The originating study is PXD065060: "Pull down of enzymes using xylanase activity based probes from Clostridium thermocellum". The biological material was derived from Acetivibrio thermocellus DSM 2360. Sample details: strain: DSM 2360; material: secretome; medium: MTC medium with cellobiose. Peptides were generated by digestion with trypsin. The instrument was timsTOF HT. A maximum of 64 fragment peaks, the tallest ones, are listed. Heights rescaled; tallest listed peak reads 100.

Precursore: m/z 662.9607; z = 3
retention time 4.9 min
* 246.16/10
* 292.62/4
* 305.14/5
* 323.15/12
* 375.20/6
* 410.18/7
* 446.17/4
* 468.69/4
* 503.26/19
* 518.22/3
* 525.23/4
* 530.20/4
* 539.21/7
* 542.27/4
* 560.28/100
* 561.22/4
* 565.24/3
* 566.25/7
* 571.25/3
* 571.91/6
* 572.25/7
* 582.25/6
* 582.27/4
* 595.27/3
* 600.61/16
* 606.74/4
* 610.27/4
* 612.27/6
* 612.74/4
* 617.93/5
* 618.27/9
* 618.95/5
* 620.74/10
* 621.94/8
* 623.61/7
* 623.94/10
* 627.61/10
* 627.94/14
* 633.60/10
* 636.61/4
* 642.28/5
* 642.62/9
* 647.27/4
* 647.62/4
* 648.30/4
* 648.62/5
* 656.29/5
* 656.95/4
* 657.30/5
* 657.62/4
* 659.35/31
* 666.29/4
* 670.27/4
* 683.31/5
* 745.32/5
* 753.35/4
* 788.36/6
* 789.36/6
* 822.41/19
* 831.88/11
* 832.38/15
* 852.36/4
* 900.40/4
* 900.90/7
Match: not identified